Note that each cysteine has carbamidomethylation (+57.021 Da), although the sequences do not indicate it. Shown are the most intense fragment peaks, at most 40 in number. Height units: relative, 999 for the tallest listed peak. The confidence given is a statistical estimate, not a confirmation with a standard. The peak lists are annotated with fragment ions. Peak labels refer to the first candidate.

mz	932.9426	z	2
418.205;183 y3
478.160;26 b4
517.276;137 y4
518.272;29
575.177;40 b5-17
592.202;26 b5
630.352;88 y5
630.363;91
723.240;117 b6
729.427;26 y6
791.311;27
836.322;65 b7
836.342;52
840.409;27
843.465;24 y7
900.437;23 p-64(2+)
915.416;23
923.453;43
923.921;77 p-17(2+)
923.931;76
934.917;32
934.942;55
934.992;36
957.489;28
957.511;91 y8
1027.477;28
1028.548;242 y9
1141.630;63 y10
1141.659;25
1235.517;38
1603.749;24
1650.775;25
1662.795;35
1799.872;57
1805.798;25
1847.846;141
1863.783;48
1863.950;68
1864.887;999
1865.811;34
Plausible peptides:
* SDM(ox)QNMIANNVIVENR picked at isotope +1: high
Molecular formula: C74H126N24O28S2
Calculated monoisotopic mass: 1862.8615 Da
Share of listed intensity explained: 37%
Bond coverage: 10 of 15
Order not shown by the fragments: S1-Q4, E14-R16

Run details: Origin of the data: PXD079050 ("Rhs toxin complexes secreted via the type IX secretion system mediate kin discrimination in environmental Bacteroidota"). Origin (species): Chryseobacterium nematophagum. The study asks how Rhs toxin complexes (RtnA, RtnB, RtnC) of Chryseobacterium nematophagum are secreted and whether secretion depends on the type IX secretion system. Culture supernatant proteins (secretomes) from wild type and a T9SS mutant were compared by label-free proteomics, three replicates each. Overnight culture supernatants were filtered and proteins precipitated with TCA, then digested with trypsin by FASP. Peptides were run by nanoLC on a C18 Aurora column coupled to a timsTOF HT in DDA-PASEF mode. Experimental condition: material: culture supernatant (secreted proteins); genotype: wild type; time: overnight culture; extract: TCA precipitation. The protein sample was treated with trypsin for digestion. Instrument: timsTOF HT.